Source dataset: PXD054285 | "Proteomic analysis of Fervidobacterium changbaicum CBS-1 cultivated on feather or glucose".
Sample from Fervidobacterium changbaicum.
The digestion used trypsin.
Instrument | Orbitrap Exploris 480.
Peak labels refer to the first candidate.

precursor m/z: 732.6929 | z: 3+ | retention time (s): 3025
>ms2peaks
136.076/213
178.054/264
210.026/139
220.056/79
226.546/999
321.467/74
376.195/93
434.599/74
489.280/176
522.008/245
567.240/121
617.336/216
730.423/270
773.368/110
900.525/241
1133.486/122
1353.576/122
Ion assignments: immonium Y at 136.076; y3 at 376.195; y4 at 489.280; b11^2 at 567.240; y5 at 617.336; y6 at 730.423; b7 at 773.368; y8 at 900.525; b11 at 1133.486; b13 at 1353.576
Sequence: ATNRNTDGSTDYGILQINSR
Match confidence: fairly confident, 90%
Modified residues: none | Precursor error: +0.1 ppm | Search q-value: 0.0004 | Protein match: Lysozyme C (LYZ, P00698) | Location: 60-79 | Neutral mass: 2195.057 Da | Termini: one end was not made by the enzyme | Residues the ladder does not order: A1-D7, G8-D11, N18-R20